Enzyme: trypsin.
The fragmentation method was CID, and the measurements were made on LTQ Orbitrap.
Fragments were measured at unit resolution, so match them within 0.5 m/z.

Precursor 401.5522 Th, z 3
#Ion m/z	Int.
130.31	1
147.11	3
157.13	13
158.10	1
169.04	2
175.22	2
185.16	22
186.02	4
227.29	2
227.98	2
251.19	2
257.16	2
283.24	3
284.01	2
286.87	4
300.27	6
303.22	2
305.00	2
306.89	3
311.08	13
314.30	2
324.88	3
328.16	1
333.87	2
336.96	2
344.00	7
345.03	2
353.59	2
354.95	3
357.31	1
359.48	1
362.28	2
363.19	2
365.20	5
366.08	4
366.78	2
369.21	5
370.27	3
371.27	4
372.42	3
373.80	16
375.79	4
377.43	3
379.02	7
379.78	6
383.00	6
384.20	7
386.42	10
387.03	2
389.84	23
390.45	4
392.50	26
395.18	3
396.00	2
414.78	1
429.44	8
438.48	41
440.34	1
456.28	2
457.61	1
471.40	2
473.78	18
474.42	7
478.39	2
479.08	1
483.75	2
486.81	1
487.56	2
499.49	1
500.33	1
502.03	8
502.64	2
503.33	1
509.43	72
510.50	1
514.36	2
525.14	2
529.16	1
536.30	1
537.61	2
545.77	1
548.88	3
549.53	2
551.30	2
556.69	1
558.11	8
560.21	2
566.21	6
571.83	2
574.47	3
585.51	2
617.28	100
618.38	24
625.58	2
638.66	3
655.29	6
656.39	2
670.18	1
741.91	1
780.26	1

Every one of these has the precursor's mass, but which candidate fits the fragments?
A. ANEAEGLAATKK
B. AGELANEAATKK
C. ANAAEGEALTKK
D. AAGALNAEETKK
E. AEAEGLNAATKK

Answer: C, ANAAEGEALTKK. Count of matched b and y ions: 9 for A, 7 for B, 15 for C, 7 for D and 5 for E.

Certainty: 0.99
Peaks accounted for:
ion	m/z
y1	147.11
b4-NH3	311.08
y7^2+	373.80
y8^2+	438.48
y9^2+	473.78
y10^2+	509.43